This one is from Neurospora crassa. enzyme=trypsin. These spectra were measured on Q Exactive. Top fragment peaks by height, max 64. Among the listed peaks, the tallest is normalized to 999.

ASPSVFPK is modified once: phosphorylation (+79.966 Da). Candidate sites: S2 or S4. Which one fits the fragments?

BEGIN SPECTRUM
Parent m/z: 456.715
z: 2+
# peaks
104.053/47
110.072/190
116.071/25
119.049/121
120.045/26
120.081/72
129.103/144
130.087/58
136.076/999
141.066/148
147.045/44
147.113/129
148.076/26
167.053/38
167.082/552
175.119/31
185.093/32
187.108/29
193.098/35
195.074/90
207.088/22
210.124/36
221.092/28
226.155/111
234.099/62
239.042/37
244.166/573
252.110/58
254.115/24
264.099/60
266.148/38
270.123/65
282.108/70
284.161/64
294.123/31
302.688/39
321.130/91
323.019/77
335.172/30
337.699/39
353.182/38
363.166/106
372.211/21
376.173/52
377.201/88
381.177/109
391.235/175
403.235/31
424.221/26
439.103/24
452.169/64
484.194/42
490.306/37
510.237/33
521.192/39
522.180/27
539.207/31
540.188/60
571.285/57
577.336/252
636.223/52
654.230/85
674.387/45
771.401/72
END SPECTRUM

The signal assigned to y6++ at 337.699, y5 at 577.336 and y6 at 674.387 is compatible with S2 and not with S4. The modification is assigned to S2: AS[+79.9663]PSVFPK.

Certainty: 99%
Fragment ions: 147.113: y1, 244.166: y2, 391.235: y3, 490.306: y4, 577.336: y5, 674.387: y6, 337.699: y6++, 239.042: b2, 129.103: y1-H2O, 130.087: y1-NH3, 226.155: y2-H2O, 372.211: y7-H3PO4++, 141.066: b2-H3PO4, 424.221: b5-H3PO4, 571.285: b6-H3PO4, 266.148: int PSV-H2O, 284.161: int PSV, 120.081: Imm-F